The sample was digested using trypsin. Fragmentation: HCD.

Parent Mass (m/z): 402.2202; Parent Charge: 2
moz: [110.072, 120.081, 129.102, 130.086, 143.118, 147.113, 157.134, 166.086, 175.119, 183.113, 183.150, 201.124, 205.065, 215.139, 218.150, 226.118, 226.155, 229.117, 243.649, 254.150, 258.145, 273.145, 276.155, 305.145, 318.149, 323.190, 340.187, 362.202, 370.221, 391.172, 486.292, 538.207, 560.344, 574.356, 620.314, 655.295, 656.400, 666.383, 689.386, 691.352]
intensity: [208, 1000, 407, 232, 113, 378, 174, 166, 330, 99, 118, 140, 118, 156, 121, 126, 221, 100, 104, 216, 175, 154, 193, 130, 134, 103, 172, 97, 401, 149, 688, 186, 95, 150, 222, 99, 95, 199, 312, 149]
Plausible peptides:
1) M[+15.9949]GLPIEK (confidence 99%)
Modifications: oxidation on M1; Bonds covered: 5 of 6; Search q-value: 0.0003; Order not shown by the fragments: P4-I5
Fragment ions:
  486.292 y4
  129.102 y1-18
  370.221 prec-64^2
  147.113 y1
  130.086 y1-17
  254.150 b3-64
  276.155 y2
  258.145 y2-18
  340.187 int(PIE)
  318.149 b3
  205.065 b2
  243.649 y4^2
  656.400 y6